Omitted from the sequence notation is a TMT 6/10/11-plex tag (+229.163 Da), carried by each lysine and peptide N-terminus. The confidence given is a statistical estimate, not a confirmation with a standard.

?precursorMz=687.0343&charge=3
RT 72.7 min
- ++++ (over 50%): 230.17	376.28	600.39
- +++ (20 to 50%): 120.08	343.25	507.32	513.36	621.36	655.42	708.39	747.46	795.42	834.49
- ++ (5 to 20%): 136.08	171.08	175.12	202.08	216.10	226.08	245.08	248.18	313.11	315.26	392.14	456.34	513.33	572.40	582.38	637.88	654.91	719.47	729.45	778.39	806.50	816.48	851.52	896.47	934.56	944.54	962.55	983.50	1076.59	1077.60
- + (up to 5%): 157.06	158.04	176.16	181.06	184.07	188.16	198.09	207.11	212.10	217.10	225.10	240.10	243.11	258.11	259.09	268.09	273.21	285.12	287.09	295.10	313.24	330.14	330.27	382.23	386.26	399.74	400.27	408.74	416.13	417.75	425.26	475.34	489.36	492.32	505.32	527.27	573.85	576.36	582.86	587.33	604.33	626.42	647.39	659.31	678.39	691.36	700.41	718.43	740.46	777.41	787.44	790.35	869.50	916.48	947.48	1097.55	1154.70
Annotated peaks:
376.28  y1
507.32  y2
621.36  y3
708.39  y4
795.42  y5
896.47  y6
983.50  y7
1097.55  y8
343.25  b1
456.34  b2
513.36  b3
600.39  b4
747.46  b5
834.49  b6
962.55  b7
1076.59  b8
604.33  y3-17
691.36  y4-17
777.41  y5-18
778.39  y5-17
582.38  b4-18
729.45  b5-18
816.48  b6-18
944.54  b7-18
315.26  a1
572.40  a4
719.47  a5
806.50  a6
934.56  a7
184.07  int(NS-18)
198.09  int(SQ-18)
202.08  int(NS)
216.10  int(SQ)
243.11  int(QN)
330.14  int(SQN)
120.08  imm. F
230.17  intact tag
1077.60  b8 isotope
Candidate: ILGSFSQNSTSSNMK (near certain, 99%)
Chemical formula: C82[13C]8H149N21[15N]2O29S
Theoretical neutral mass: 2058.0821 Da
Mass error: -0.5 ppm
Matched intensity: 71%
Bonds covered: 14 of 14
Source protein: Uncharacterized protein DmX (Rbcn-3A, Q24593)
Location: 2795-2809
Taxon: Drosophila melanogaster
Precursor neutral mass: 2058.081 Da
Residues the ladder does not order: none

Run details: Sample: Drosophila melanogaster. Conditions of this sample: run type: fraction series; strain: w1118; material: thorax (skeletal muscle), male; mixed conditions: age 1 week and 8 weeks; fraction: 12. Protein digestion was performed with trypsin. For these measurements the instrument was Orbitrap Fusion and fragmentation was done by HCD.